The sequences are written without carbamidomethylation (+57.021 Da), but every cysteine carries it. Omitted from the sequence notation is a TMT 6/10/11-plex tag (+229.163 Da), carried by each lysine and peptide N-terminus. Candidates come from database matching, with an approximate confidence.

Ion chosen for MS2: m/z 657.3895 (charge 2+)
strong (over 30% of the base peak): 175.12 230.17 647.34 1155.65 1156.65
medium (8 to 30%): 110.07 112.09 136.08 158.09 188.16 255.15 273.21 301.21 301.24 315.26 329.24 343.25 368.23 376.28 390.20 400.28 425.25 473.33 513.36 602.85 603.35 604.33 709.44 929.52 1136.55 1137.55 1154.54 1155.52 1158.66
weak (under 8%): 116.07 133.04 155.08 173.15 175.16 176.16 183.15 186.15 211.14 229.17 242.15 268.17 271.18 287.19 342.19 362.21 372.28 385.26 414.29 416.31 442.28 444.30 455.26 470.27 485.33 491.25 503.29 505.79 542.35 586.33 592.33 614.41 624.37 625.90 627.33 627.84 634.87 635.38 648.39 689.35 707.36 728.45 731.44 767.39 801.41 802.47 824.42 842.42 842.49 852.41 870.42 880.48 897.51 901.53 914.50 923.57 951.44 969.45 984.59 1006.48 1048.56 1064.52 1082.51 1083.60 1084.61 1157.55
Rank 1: GLITNNSPLR
Assignment confidence: secure, 99%
Modifications: only the fixed ones
Elemental formula: C54[13C]4H101N16[15N]O17
Explained intensity: 31%
Bond coverage: 8 of 9
Source protein: Probable cation efflux system protein (Synpcc7942_1869, Q31M20)
Species: Synechococcus elongatus
Ions assigned:
230.17 whole tag
175.12 y1
368.23 y3-17
112.09 Imm-R-17
513.36 b3
400.28 b2
158.09 y1-17
929.52 b7
728.45 b5
287.19 b1
801.41 y7
271.18 y2-17
614.41 b4
842.49 b6
914.50 y8
372.28 a2
385.26 y3
586.33 y5
505.79 y9-17^2
901.53 a7
648.39 p-18^2
455.26 y4-17

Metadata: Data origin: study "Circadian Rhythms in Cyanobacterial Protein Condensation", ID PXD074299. The sample comes from Synechococcus elongatus PCC 7942 = FACHB-805. Experimental condition: strain: PCC 7942; time: dusk; extract: insoluble pellet fraction. Protease used: trypsin. The fragmentation method was HCD, and the measurements were made on Orbitrap Fusion Lumos.